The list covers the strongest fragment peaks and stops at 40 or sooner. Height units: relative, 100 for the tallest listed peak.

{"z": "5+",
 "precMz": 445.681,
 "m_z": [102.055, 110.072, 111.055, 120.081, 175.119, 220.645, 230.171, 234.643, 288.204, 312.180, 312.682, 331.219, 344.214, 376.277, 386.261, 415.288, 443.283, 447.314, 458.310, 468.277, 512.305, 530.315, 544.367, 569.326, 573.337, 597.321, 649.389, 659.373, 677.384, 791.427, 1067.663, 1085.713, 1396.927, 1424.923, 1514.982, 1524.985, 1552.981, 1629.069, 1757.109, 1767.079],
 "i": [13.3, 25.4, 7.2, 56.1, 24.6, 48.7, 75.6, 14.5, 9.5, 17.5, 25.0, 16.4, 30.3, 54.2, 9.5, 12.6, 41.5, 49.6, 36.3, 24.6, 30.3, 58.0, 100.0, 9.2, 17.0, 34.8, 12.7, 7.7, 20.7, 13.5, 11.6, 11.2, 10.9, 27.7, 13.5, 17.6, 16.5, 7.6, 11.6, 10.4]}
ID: (+229.16)-THEIK(+229.16)K(+229.16)QVDGLIR
Confidence in the match: 99%
PTMs: a TMT 6/10/11-plex tag on the N-terminus, a TMT 6/10/11-plex tag on K5 and a TMT 6/10/11-plex tag on K6
Intensity explained: 41%
Observed mass: 2223.369 Da
Identified fragments: imm E = 102.055; imm H = 110.072; y(1) = 175.119; tag ion = 230.171; b(2)^2 = 234.643; y(2) = 288.204; b(1) = 331.219; y(4) = 458.310; b(2) = 468.277; a(3) = 569.326; y(5) = 573.337; b(3) = 597.321; b(5) = 1067.663; a(6) = 1396.927; b(6) = 1424.923; y(9) = 1514.982; a(7) = 1524.985; b(7) = 1552.981; y(11) = 1757.109; b(9) = 1767.079

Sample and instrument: The sample comes from Homo sapiens. Recorded for this sample: strain: iPSC line with NKX2-1 GFP and SFTPC tdTomato reporters; material: iPSC-derived alveolar epithelial type 2 cells; genotype: doxycycline-inducible KRAS G12D in AAVS1; extract: whole proteome; tmt mix: doxycycline vs vehicle. Protein cleavage by trypsin. Which instrument? Q Exactive HF-X. Multiply charged fragments may be listed at their singly charged m/z, since the data were charge-deconvoluted.